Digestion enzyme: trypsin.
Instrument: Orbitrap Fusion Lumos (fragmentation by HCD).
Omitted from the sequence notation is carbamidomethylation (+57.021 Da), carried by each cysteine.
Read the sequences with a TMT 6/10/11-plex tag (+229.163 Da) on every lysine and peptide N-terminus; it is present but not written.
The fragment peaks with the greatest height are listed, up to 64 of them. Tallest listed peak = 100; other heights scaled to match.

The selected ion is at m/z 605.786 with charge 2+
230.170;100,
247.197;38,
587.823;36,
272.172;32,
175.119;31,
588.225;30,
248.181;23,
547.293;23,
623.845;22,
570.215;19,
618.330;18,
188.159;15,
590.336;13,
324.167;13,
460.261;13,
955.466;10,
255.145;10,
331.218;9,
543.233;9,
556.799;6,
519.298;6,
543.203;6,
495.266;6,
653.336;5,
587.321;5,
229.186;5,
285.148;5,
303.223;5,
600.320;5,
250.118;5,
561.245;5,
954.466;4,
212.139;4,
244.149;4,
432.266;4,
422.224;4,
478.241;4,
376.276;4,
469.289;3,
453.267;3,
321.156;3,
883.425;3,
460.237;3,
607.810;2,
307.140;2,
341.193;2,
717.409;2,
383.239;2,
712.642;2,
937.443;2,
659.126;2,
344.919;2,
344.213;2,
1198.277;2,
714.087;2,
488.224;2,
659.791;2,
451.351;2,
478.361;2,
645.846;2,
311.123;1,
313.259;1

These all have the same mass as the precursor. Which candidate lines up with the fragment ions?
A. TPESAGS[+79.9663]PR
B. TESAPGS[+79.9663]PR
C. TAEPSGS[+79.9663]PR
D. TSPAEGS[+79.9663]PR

The answer is B.

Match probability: 0.99
Peak annotations:
m/z 175.119: y1
m/z 230.170: cleaved tag
m/z 255.145: y2-NH3
m/z 272.172: y2
m/z 303.223: a1
m/z 331.218: b1
m/z 341.193: y3-H3PO4
m/z 432.266: a2
m/z 460.261: b2
m/z 495.266: y5-H3PO4
m/z 519.298: a3
m/z 547.293: b3
m/z 556.799: precursor-H3PO4^2
m/z 590.336: a4
m/z 600.320: b4-H2O
m/z 618.330: b4
m/z 653.336: y7-H3PO4